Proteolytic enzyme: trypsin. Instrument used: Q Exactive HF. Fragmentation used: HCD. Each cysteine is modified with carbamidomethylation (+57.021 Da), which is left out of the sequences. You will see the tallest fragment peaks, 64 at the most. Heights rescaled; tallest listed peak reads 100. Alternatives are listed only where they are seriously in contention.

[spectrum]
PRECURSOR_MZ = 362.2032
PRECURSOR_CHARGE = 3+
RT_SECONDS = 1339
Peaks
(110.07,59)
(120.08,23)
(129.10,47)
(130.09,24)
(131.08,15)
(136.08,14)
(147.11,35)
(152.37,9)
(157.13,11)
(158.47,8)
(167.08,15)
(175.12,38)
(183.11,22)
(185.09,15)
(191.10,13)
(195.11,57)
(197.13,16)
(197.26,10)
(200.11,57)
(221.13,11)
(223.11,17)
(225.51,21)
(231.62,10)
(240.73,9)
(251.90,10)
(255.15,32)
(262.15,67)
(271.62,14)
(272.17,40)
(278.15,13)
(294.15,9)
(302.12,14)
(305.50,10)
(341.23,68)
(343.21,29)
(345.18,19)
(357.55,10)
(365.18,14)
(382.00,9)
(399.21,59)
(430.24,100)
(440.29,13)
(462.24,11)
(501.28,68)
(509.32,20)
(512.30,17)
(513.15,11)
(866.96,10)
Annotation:
- b3+, 341.23
- y1-H2O+, 129.10
- y1+, 147.11
- y1-NH3+, 130.09
- b5+, 509.32
- y4-NH3++, 223.11
- y3+, 365.18
- y2+, 278.15
- y4+, 462.24
- y4++, 231.62
Best match: RAIPANPSMK
Certainty: secure
Theoretical neutral mass: 1083.5859 Da | Backbone bonds with an ion: 6 of 9 | Observed mass: 1083.588 Da | Order not shown by the fragments: R1-I3, P4-A5